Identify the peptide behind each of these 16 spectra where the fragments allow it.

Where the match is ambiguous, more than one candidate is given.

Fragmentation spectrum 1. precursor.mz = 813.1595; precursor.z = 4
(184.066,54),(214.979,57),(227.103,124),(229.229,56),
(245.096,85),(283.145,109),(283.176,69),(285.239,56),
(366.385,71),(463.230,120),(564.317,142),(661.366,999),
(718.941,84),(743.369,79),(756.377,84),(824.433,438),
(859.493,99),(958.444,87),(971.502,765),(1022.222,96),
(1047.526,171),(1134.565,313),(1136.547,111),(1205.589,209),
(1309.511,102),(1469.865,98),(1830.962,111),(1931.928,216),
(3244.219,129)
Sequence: (+26.02)-EGIHAQQKEPM(+15.99)IGVNQELAYFYPELFR 40%
Matched peaks:
(184.066,54) n/a,(214.979,57) n/a,(227.103,124) int(EP),(229.229,56) n/a,
(245.096,85) int(PM(+15.99)),(283.145,109) n/a,(283.176,69) n/a,(285.239,56) n/a,
(366.385,71) n/a,(463.230,120) b4,(564.317,142) y4,(661.366,999) y5,
(718.941,84) n/a,(743.369,79) n/a,(756.377,84) n/a,(824.433,438) y6,
(859.493,99) n/a,(958.444,87) n/a,(971.502,765) y7,(1022.222,96) n/a,
(1047.526,171) b9,(1134.565,313) y8,(1136.547,111) n/a,(1205.589,209) y9,
(1309.511,102) n/a,(1469.865,98) n/a,(1830.962,111) n/a,(1931.928,216) b17,
(3244.219,129) n/a

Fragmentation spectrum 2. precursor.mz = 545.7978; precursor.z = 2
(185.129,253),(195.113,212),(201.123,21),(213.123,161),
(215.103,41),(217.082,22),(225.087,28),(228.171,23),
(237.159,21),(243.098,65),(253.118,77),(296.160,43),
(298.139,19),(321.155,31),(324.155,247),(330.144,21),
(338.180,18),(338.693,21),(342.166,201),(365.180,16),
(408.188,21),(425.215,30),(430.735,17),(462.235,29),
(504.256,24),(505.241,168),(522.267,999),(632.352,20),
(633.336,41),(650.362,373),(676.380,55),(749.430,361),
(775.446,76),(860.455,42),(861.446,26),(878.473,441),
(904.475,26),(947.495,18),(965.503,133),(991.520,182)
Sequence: (+26.02)-VSEVKPSYR 85%
Matched intensity: 84%
Cleavages seen: 7 of 8
Species: Homo sapiens
Residues the ladder does not order: Y8-R9
Matched peaks:
(185.129,253) a2,(195.113,212) b2-H2O,(201.123,21) n/a,(213.123,161) b2,
(215.103,41) n/a,(217.082,22) int(SE),(225.087,28) n/a,(228.171,23) int(VK),
(237.159,21) n/a,(243.098,65) n/a,(253.118,77) n/a,(296.160,43) n/a,
(298.139,19) n/a,(321.155,31) y2-NH3,(324.155,247) b3-H2O,(330.144,21) n/a,
(338.180,18) y2,(338.693,21) n/a,(342.166,201) b3,(365.180,16) n/a,
(408.188,21) y3-NH3,(425.215,30) y3,(430.735,17) y7-H2O 2+,(462.235,29) n/a,
(504.256,24) y4-H2O,(505.241,168) y4-NH3,(522.267,999) y4,(632.352,20) y5-H2O,
(633.336,41) y5-NH3,(650.362,373) y5,(676.380,55) n/a,(749.430,361) y6,
(775.446,76) n/a,(860.455,42) y7-H2O,(861.446,26) y7-NH3,(878.473,441) y7,
(904.475,26) n/a,(947.495,18) y8-H2O,(965.503,133) y8,(991.520,182) n/a

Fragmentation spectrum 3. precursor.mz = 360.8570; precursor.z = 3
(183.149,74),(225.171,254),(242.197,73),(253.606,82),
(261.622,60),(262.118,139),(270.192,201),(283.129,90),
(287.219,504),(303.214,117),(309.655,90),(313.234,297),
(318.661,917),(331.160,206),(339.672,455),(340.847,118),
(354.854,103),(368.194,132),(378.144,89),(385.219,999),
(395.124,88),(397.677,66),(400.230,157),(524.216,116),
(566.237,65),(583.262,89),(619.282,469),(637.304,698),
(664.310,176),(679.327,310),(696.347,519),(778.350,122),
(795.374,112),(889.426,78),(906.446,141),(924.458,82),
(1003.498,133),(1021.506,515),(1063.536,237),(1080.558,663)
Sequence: unidentified

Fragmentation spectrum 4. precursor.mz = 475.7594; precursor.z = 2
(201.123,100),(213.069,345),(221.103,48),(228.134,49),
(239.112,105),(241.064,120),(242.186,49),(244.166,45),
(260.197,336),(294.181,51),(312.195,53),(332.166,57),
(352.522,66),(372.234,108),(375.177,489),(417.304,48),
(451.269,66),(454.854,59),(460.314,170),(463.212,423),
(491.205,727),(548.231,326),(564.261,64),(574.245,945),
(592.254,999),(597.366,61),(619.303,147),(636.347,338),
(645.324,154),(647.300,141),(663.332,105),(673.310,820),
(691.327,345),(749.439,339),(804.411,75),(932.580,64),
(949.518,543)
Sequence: C(+39.99)PLHTVLK 75%
Matched peaks:
(201.123,100) int(TV),(213.069,345) a2,(221.103,48) int(HT-H2O),(228.134,49) n/a,
(239.112,105) int(HT),(241.064,120) b2,(242.186,49) y2-H2O,(244.166,45) n/a,
(260.197,336) y2,(294.181,51) n/a,(312.195,53) n/a,(332.166,57) n/a,
(352.522,66) n/a,(372.234,108) n/a,(375.177,489) n/a,(417.304,48) n/a,
(451.269,66) int(LHTV),(454.854,59) n/a,(460.314,170) y4,(463.212,423) a4,
(491.205,727) b4,(548.231,326) n/a,(564.261,64) a5,(574.245,945) b5-H2O,
(592.254,999) b5,(597.366,61) y5,(619.303,147) n/a,(636.347,338) n/a,
(645.324,154) n/a,(647.300,141) n/a,(663.332,105) a6,(673.310,820) b6-H2O,
(691.327,345) b6,(749.439,339) n/a,(804.411,75) b7,(932.580,64) n/a,
(949.518,543) n/a

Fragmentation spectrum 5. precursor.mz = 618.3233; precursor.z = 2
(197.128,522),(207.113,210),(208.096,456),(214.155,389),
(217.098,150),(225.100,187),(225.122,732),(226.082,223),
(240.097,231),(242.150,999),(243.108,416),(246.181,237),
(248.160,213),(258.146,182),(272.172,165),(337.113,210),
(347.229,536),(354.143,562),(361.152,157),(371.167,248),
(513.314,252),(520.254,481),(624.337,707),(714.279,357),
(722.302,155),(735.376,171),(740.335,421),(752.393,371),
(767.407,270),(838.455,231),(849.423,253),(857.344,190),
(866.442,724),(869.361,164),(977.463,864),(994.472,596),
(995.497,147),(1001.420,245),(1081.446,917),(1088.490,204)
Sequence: LQQNQSW(+3.99)TVK 90%
Elemental formula: C53H86N16O18
Matched intensity: 42%
Cleavages seen: 6 of 9
Species: Homo sapiens
Residues the ladder does not order: L1-Q2, S6-W7, V9-K10
Matched peaks:
(197.128,522) n/a,(207.113,210) n/a,(208.096,456) n/a,(214.155,389) a2,
(217.098,150) n/a,(225.100,187) n/a,(225.122,732) b2-NH3,(226.082,223) n/a,
(240.097,231) n/a,(242.150,999) b2,(243.108,416) int(QN),(246.181,237) y2,
(248.160,213) n/a,(258.146,182) n/a,(272.172,165) n/a,(337.113,210) n/a,
(347.229,536) y3,(354.143,562) n/a,(361.152,157) n/a,(371.167,248) int(QQN),
(513.314,252) n/a,(520.254,481) n/a,(624.337,707) y5,(714.279,357) n/a,
(722.302,155) n/a,(735.376,171) n/a,(740.335,421) n/a,(752.393,371) y6,
(767.407,270) n/a,(838.455,231) n/a,(849.423,253) n/a,(857.344,190) n/a,
(866.442,724) y7,(869.361,164) n/a,(977.463,864) y8-NH3,(994.472,596) n/a,
(995.497,147) n/a,(1001.420,245) n/a,(1081.446,917) n/a,(1088.490,204) n/a

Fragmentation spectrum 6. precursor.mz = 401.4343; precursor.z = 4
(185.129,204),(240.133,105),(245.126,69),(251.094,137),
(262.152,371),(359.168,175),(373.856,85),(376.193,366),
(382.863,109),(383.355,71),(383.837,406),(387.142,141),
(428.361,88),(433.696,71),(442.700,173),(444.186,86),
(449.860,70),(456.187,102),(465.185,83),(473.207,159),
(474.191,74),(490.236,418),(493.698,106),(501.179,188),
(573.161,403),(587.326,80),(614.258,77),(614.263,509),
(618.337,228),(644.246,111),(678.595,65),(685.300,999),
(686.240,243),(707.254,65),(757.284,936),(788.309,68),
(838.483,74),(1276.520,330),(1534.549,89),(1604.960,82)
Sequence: ALAAGGYDVEKNNSR, carrying a calcium ion in place of two protons (+37.947 Da) at an undetermined site 90%
Species: Homo sapiens
Matched peaks:
(185.129,204) b2,(240.133,105) n/a,(245.126,69) y2-NH3,(251.094,137) n/a,
(262.152,371) y2,(359.168,175) y3-NH3,(373.856,85) n/a,(376.193,366) y3,
(382.863,109) n/a,(383.355,71) n/a,(383.837,406) n/a,(387.142,141) n/a,
(428.361,88) n/a,(433.696,71) n/a,(442.700,173) n/a,(444.186,86) n/a,
(449.860,70) y12 3+,(456.187,102) n/a,(465.185,83) n/a,(473.207,159) y4-NH3,
(474.191,74) n/a,(490.236,418) y4,(493.698,106) n/a,(501.179,188) n/a,
(573.161,403) n/a,(587.326,80) n/a,(614.258,77) n/a,(614.263,509) b12 2+,
(618.337,228) y5,(644.246,111) n/a,(678.595,65) n/a,(685.300,999) n/a,
(686.240,243) n/a,(707.254,65) n/a,(757.284,936) b8,(788.309,68) n/a,
(838.483,74) n/a,(1276.520,330) y11,(1534.549,89) n/a,(1604.960,82) n/a

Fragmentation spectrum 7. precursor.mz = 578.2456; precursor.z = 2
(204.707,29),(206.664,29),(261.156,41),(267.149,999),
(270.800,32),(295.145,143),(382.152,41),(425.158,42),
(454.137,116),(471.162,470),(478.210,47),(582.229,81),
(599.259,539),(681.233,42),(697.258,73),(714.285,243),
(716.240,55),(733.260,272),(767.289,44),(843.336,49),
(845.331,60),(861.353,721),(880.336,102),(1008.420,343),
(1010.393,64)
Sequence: FFFDVGC(+57.02)NK with a sodium ion in place of a proton (+21.982 Da); the site is not settled 90%
Species: Homo sapiens
Matched peaks:
(204.707,29) n/a,(206.664,29) n/a,(261.156,41) y2,(267.149,999) a2,
(270.800,32) n/a,(295.145,143) b2,(382.152,41) n/a,(425.158,42) n/a,
(454.137,116) int(D(+21.98)VGC(+57.02)),(471.162,470) n/a,(478.210,47) y4,(582.229,81) n/a,
(599.259,539) n/a,(681.233,42) n/a,(697.258,73) y6-NH3,(714.285,243) y6,
(716.240,55) n/a,(733.260,272) n/a,(767.289,44) n/a,(843.336,49) y7-H2O,
(845.331,60) n/a,(861.353,721) y7,(880.336,102) n/a,(1008.420,343) y8,
(1010.393,64) n/a

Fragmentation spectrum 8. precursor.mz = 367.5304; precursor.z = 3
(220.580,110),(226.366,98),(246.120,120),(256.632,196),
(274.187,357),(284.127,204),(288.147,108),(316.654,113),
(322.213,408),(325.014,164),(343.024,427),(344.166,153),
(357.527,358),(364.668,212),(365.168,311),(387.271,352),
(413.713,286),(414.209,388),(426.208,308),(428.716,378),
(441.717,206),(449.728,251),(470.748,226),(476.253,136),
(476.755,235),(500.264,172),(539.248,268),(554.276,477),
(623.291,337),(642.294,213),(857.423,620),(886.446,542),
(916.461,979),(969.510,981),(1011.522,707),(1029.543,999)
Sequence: ALKSEFLVR + a calcium ion in place of two protons (+37.947 Da) (site open) 90%
Matched peaks:
(220.580,110) n/a,(226.366,98) n/a,(246.120,120) n/a,(256.632,196) n/a,
(274.187,357) y2,(284.127,204) b5 2+,(288.147,108) n/a,(316.654,113) n/a,
(322.213,408) n/a,(325.014,164) n/a,(343.024,427) n/a,(344.166,153) n/a,
(357.527,358) n/a,(364.668,212) n/a,(365.168,311) n/a,(387.271,352) y3,
(413.713,286) n/a,(414.209,388) b7 2+,(426.208,308) n/a,(428.716,378) n/a,
(441.717,206) n/a,(449.728,251) y7-H2O 2+,(470.748,226) n/a,(476.253,136) n/a,
(476.755,235) n/a,(500.264,172) n/a,(539.248,268) n/a,(554.276,477) n/a,
(623.291,337) n/a,(642.294,213) n/a,(857.423,620) n/a,(886.446,542) n/a,
(916.461,979) y7,(969.510,981) n/a,(1011.522,707) y8-H2O,(1029.543,999) y8

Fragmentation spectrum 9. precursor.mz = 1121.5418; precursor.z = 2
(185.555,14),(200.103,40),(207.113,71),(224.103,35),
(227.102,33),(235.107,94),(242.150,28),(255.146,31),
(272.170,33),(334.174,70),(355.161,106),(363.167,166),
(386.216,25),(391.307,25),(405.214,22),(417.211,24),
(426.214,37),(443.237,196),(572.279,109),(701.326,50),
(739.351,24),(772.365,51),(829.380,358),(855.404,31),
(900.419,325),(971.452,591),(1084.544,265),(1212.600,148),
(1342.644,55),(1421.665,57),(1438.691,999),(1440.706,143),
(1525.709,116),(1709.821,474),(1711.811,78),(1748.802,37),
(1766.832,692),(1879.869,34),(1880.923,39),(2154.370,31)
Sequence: YAQLGPSSPEQLAAGAEEGGGPR 99%
Elemental formula: C95H148N28O35
Matched intensity: 91%
Cleavages seen: 17 of 22
Species: Homo sapiens
Specificity: one end was not made by the enzyme
Residues the ladder does not order: Y1-A2, P6-S7, P9-E10, P22-R23
Matched peaks:
(185.555,14) n/a,(200.103,40) int(AQ),(207.113,71) a2,(224.103,35) n/a,
(227.102,33) int(PE),(235.107,94) b2,(242.150,28) int(QL),(255.146,31) y2-NH3,
(272.170,33) y2,(334.174,70) n/a,(355.161,106) int(PEQ),(363.167,166) b3,
(386.216,25) y4,(391.307,25) n/a,(405.214,22) n/a,(417.211,24) n/a,
(426.214,37) y5-NH3,(443.237,196) y5,(572.279,109) y6,(701.326,50) y7,
(739.351,24) n/a,(772.365,51) y8,(829.380,358) y9,(855.404,31) y18 2+,
(900.419,325) y10,(971.452,591) y11,(1084.544,265) y12,(1212.600,148) y13,
(1342.644,55) b13,(1421.665,57) y15-NH3,(1438.691,999) y15,(1440.706,143) n/a,
(1525.709,116) y16,(1709.821,474) y18,(1711.811,78) n/a,(1748.802,37) y19-H2O,
(1766.832,692) y19,(1879.869,34) n/a,(1880.923,39) n/a,(2154.370,31) n/a

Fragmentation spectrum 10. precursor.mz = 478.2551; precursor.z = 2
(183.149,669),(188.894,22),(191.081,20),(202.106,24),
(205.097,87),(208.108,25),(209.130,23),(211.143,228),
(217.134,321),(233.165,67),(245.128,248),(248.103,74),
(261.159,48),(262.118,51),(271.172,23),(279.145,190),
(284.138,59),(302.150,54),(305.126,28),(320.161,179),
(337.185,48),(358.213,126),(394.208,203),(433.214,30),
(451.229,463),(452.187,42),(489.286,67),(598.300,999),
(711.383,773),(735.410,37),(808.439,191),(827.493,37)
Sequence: FPLFGGW(+3.99)K 90%
Elemental formula: C49H66N10O10
Matched intensity: 88%
Cleavages seen: 6 of 7
Species: Homo sapiens
Residues the ladder does not order: W7-K8
Matched peaks:
(183.149,669) int(PL-CO),(188.894,22) n/a,(191.081,20) n/a,(202.106,24) n/a,
(205.097,87) int(FG),(208.108,25) n/a,(209.130,23) n/a,(211.143,228) int(PL),
(217.134,321) a2,(233.165,67) int(LF-CO),(245.128,248) b2,(248.103,74) int(GW(+3.99)),
(261.159,48) int(LF),(262.118,51) int(FGG),(271.172,23) n/a,(279.145,190) n/a,
(284.138,59) n/a,(302.150,54) n/a,(305.126,28) int(GGW(+3.99)),(320.161,179) y2-NH3,
(337.185,48) y2,(358.213,126) b3,(394.208,203) y3,(433.214,30) n/a,
(451.229,463) y4,(452.187,42) n/a,(489.286,67) n/a,(598.300,999) y5,
(711.383,773) y6,(735.410,37) n/a,(808.439,191) y7,(827.493,37) n/a

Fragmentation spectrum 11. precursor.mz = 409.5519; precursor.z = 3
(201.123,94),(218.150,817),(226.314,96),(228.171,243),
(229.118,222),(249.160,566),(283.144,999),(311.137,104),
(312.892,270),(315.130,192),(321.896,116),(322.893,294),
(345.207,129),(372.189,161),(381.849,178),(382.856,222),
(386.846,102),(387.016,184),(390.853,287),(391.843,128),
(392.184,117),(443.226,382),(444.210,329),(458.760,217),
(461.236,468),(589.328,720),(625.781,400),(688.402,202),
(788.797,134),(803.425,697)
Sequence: FYLDVKQN(+0.98)AK 90%; FYLDVKQ(+0.98)NAK 10%
These differ only in where the modification sits.
Elemental formula: C57H87N13O17
Matched intensity: 66%
Cleavages seen: 6 of 9
Residues the ladder does not order: F1-Y2, Q7-N8, A9-K10
Matched peaks (best match):
(201.123,94) y2-NH3,(218.150,817) y2,(226.314,96) n/a,(228.171,243) int(VK),
(229.118,222) int(LD),(249.160,566) n/a,(283.144,999) a2,(311.137,104) b2,
(312.892,270) n/a,(315.130,192) int(QN(+0.98)A),(321.896,116) n/a,(322.893,294) n/a,
(345.207,129) n/a,(372.189,161) int(KQN(+0.98)),(381.849,178) n/a,(382.856,222) n/a,
(386.846,102) n/a,(387.016,184) n/a,(390.853,287) n/a,(391.843,128) n/a,
(392.184,117) int(YLD),(443.226,382) y4-H2O,(444.210,329) y4-NH3,(458.760,217) y8 2+,
(461.236,468) y4,(589.328,720) y5,(625.781,400) n/a,(688.402,202) y6,
(788.797,134) n/a,(803.425,697) y7

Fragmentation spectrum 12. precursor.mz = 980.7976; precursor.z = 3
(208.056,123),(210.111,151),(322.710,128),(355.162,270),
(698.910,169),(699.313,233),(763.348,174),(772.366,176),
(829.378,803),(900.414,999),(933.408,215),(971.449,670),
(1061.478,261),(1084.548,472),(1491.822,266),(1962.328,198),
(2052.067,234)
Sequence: GDFIEHYAQLGPSSPEQLAAGAEEGGGPR 90%
Elemental formula: C127H190N36O45
Matched intensity: 74%
Cleavages seen: 8 of 28
Species: Homo sapiens
Specificity: one end was not made by the enzyme
Residues the ladder does not order: G1-H6, Y7-A8, L10-Q17, A22-R29
Matched peaks:
(208.056,123) n/a,(210.111,151) n/a,(322.710,128) n/a,(355.162,270) int(PEQ),
(698.910,169) n/a,(699.313,233) b6,(763.348,174) n/a,(772.366,176) y8,
(829.378,803) y9,(900.414,999) y10,(933.408,215) b8,(971.449,670) y11,
(1061.478,261) b9,(1084.548,472) y12,(1491.822,266) n/a,(1962.328,198) n/a,
(2052.067,234) n/a

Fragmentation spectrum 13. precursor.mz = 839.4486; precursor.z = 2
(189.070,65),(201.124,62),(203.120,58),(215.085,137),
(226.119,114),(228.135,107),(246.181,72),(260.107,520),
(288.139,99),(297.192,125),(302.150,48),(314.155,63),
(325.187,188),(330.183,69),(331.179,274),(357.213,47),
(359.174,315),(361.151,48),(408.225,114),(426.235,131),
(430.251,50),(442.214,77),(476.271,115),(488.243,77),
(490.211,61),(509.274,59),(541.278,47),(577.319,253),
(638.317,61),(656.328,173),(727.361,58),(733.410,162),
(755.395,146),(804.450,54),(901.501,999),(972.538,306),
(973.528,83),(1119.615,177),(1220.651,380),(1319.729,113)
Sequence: none found

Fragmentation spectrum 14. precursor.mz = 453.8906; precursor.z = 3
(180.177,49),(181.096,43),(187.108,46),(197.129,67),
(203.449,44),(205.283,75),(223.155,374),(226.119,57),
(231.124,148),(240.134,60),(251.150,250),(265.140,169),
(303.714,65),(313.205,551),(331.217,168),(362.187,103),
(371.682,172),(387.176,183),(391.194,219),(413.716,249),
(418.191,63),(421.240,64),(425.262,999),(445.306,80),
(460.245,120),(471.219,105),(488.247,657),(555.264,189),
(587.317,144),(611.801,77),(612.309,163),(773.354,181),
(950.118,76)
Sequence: HIQKEDVPSER, carrying a sodium ion in place of a proton (+21.982 Da) at an undetermined site 90%
Species: Bos taurus
Matched peaks:
(180.177,49) n/a,(181.096,43) n/a,(187.108,46) n/a,(197.129,67) int(VP),
(203.449,44) n/a,(205.283,75) n/a,(223.155,374) a2,(226.119,57) n/a,
(231.124,148) n/a,(240.134,60) n/a,(251.150,250) b2,(265.140,169) n/a,
(303.714,65) n/a,(313.205,551) n/a,(331.217,168) n/a,(362.187,103) b3-NH3,
(371.682,172) n/a,(387.176,183) b6 2+,(391.194,219) y3,(413.716,249) n/a,
(418.191,63) n/a,(421.240,64) n/a,(425.262,999) n/a,(445.306,80) n/a,
(460.245,120) n/a,(471.219,105) y4-NH3,(488.247,657) y4,(555.264,189) y9 2+,
(587.317,144) y5,(611.801,77) y10 2+,(612.309,163) n/a,(773.354,181) b6,
(950.118,76) n/a

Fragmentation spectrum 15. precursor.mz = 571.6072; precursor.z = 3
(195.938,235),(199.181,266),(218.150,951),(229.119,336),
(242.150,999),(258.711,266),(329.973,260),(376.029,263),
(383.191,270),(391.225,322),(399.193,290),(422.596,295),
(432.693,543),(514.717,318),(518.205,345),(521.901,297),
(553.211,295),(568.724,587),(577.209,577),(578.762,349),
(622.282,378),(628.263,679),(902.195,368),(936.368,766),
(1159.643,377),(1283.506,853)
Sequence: LQLDSPEDAEFIVAK with a calcium ion in place of two protons (+37.947 Da); the site is not settled 40%
Matched peaks:
(195.938,235) n/a,(199.181,266) n/a,(218.150,951) y2,(229.119,336) n/a,
(242.150,999) b2,(258.711,266) n/a,(329.973,260) n/a,(376.029,263) n/a,
(383.191,270) n/a,(391.225,322) n/a,(399.193,290) n/a,(422.596,295) n/a,
(432.693,543) n/a,(514.717,318) n/a,(518.205,345) n/a,(521.901,297) n/a,
(553.211,295) n/a,(568.724,587) n/a,(577.209,577) n/a,(578.762,349) y10 2+,
(622.282,378) y11 2+,(628.263,679) n/a,(902.195,368) n/a,(936.368,766) b8,
(1159.643,377) n/a,(1283.506,853) b11

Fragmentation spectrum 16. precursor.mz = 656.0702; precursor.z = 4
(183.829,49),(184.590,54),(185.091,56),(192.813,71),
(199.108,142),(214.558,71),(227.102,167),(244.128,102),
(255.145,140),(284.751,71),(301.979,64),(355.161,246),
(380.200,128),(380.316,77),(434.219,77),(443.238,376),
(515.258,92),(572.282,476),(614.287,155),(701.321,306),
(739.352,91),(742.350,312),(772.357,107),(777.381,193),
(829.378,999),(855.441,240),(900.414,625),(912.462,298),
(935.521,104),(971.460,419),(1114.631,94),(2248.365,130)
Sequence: IEHYAQLGPSSPEQLAAGAEEGGGPR 90%
Elemental formula: C112H173N33O40
Matched intensity: 79%
Cleavages seen: 12 of 25
Species: Homo sapiens
Specificity: one end was not made by the enzyme
Residues the ladder does not order: I1-H3, Y4-A5, P9-L15, G22-R26
Matched peaks:
(183.829,49) n/a,(184.590,54) n/a,(185.091,56) int(PS),(192.813,71) n/a,
(199.108,142) int(PE-CO),(214.558,71) n/a,(227.102,167) int(PE),(244.128,102) n/a,
(255.145,140) y2-NH3,(284.751,71) n/a,(301.979,64) n/a,(355.161,246) int(PEQ),
(380.200,128) b3,(380.316,77) n/a,(434.219,77) n/a,(443.238,376) y5,
(515.258,92) n/a,(572.282,476) y6,(614.287,155) b5,(701.321,306) y7,
(739.352,91) n/a,(742.350,312) b6,(772.357,107) y8,(777.381,193) n/a,
(829.378,999) y9,(855.441,240) b7,(900.414,625) y10,(912.462,298) b8,
(935.521,104) n/a,(971.460,419) y11,(1114.631,94) n/a,(2248.365,130) n/a

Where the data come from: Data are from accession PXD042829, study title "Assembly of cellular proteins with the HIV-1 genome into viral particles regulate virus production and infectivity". Source species: Homo sapiens. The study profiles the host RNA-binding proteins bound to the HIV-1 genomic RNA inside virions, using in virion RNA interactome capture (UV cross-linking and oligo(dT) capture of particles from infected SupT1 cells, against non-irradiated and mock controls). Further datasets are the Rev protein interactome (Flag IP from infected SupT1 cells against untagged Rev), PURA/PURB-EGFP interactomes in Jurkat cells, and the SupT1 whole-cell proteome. Protein cleavage by trypsin. Recorded on Q Exactive. Multiply charged fragments may be listed at their singly charged m/z, since the data were charge-deconvoluted.